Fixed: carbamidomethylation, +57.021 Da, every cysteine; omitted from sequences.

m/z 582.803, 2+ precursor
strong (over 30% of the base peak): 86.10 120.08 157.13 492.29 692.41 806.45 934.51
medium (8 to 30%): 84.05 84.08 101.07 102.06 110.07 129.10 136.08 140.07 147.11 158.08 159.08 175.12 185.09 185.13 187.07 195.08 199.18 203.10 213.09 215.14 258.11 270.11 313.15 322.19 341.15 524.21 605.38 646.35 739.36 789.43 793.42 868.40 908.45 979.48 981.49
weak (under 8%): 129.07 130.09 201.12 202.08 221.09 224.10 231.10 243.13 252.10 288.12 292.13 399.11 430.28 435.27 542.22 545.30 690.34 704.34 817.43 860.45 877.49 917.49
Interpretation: ETGANSIGLFR
Posterior probability: 0.99
PTMs: none
Theoretical neutral mass: 1163.5935 Da
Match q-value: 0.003
Protein: phosphoenolpyruvate--protein phosphotransferase (ptsP, A0ABX6EKM0)
Protein positions: 463-473
Explained peaks:
m/z 175.12: y1
m/z 322.19: y2
m/z 435.27: y3
m/z 492.29: y4
m/z 605.38: y5
m/z 692.41: y6
m/z 806.45: y7
m/z 877.49: y8
m/z 934.51: y9
m/z 231.10: b2
m/z 288.12: b3
m/z 789.43: y7-NH3
m/z 917.49: y9-NH3
m/z 213.09: b2-H2O
m/z 270.11: b3-H2O
m/z 341.15: b4-H2O
m/z 542.22: b6-H2O
m/z 102.06: a1
m/z 203.10: a2
m/z 101.07: int GA-CO
m/z 129.07: int GA
m/z 159.08: int TG
m/z 201.12: int SI
m/z 202.08: int NS
m/z 84.05: immonium E-H2O
m/z 86.10: immonium L/I
m/z 120.08: immonium F

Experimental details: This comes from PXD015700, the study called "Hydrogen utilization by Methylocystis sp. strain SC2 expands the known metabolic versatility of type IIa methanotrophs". The origin of the sample is Methylocystis hydrogenophila. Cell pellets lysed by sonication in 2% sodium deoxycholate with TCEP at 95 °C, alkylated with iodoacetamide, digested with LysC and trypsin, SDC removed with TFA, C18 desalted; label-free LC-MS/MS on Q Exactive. Sample details: strain: SC2; material: cells. Protein cleavage by trypsin. MS/MS acquired on Q Exactive.